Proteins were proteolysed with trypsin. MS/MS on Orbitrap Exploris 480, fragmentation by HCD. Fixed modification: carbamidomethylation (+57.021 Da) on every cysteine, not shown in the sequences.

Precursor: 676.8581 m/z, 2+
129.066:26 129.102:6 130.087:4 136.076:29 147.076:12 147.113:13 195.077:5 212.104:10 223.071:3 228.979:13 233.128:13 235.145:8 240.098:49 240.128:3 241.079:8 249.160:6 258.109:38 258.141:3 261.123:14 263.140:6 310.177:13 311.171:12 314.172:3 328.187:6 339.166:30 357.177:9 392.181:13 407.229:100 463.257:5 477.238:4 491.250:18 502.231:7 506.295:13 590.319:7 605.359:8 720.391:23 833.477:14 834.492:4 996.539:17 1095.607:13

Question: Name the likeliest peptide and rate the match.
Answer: EQVYIDVVPYK, high, 99%

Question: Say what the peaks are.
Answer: 129.10 y1-H2O, 130.09 y1-NH3, 136.08 imm(Y), 147.11 y1, 233.13 internal PY-CO, 235.15 internal VY-CO, 240.10 b2-H2O, 241.08 b2-NH3, 258.11 b2, 261.12 internal PY, 263.14 internal VY, 310.18 y2, 314.17 internal DVV, 328.19 internal IDV, 339.17 b3-H2O, 357.18 b3, 392.18 internal YID, 407.23 y3, 491.25 internal VYID, 502.23 b4-H2O, 506.30 y4, 605.36 y5, 720.39 y6, 833.48 y7, 996.54 y8, 1095.61 y9

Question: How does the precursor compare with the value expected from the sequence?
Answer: Using the theoretical m/z of 676.8585, one obtains an error of -0.5 ppm.